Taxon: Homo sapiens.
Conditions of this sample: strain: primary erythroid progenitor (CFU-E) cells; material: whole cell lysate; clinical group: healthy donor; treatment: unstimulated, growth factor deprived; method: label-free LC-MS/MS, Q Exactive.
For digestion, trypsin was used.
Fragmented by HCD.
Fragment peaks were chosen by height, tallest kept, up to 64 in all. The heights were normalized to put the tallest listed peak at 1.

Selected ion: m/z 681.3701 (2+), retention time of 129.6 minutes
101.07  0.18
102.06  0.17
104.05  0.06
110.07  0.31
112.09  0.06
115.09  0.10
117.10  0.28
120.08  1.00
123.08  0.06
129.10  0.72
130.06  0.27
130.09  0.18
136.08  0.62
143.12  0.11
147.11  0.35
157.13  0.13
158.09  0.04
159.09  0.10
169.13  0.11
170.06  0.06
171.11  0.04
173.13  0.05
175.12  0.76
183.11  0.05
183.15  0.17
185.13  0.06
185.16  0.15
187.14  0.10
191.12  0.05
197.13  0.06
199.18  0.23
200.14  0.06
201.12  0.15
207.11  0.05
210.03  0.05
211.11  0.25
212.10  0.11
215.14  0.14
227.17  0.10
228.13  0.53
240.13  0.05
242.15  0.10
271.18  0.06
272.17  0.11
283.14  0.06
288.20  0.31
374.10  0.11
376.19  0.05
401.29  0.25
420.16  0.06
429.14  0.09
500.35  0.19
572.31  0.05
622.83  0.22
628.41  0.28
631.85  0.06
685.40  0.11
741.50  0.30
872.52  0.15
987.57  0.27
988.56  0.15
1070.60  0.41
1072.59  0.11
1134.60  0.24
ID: VQM[+15.9949]DMLQVLLR
Certainty: 95%
Modifications: oxidation on M3; Calculated mass: 1360.7207 Da; Precursor error: +3.6 ppm; Explained intensity: 38%; Protein match: DNA polymerase delta catalytic subunit (POLD1, P28340); Residues: 455-465; Species: Homo sapiens
Fragment ions:
* 175.12 = y1
* 228.13 = b2
* 1070.60 = y9-CH4SO
* 288.20 = y2
* 741.50 = y6
* 628.41 = y5
* 987.57 = y8
* 211.11 = b2-NH3
* 401.29 = y3
* 1134.60 = y9
* 622.83 = y10-H2O++
* 500.35 = y4
* 101.07 = immonium Q
* 271.18 = y2-NH3
* 112.09 = immonium R-NH3
* 200.14 = a2
* 104.05 = immonium M
* 158.09 = y1-NH3